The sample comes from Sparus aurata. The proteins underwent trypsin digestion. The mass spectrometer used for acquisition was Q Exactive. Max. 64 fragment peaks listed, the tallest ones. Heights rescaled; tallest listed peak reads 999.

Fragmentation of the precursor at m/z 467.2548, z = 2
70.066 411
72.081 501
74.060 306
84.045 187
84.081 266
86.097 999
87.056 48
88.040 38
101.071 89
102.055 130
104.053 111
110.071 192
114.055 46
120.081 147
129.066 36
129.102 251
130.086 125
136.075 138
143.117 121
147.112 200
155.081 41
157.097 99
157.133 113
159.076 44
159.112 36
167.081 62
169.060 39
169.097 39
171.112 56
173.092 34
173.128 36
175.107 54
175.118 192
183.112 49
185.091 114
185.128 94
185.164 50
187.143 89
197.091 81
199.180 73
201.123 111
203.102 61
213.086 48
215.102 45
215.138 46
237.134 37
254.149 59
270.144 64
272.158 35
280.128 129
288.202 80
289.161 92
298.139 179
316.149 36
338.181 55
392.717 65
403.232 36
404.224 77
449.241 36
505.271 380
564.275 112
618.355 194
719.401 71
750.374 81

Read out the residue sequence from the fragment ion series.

Precursor neutral mass is 932.495 Da (m/z 467.2548, charge state 2+).

Start at 19.018 (water plus a proton) and follow the y series from the C-terminus:
y1 175.118: +156.100 = R
y3 404.224: +229.106 = a gap that fits Q + T (order open)
y4 505.271: +101.047 = T
y5 618.355: +113.084 = L/I
y6 719.401: +101.046 = T
MH+ minus the last y ion: 214.10 = a gap that fits D + V (order open)

b ladder as read from the N-terminus, with a proton (1.007) as the base:
b1 114.055: +113.048 = A with the terminal +42.01
b2 215.102: +101.047 = T
b3 316.149: +101.047 = T

That gives [+42.0106]-ATTLT(229.106 Da)R; these steps do not settle the rest. Each L may be isoleucine.

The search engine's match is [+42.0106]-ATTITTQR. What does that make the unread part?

- TQ: calculated 229.106, observed 229.106
Calculated mass 932.493 Da; observed 932.495 Da.

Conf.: 99%
Peaks accounted for: 74.060 -> T immonium | 84.045 -> Q-NH3 immonium | 86.097 -> L/I immonium | 101.071 -> Q immonium | 114.055 -> b1 | 175.118 -> y1 | 197.091 -> b2-H2O | 215.102 -> b2 | 298.139 -> b3-H2O | 316.149 -> b3 | 404.224 -> y3 | 505.271 -> y4 | 618.355 -> y5 | 719.401 -> y6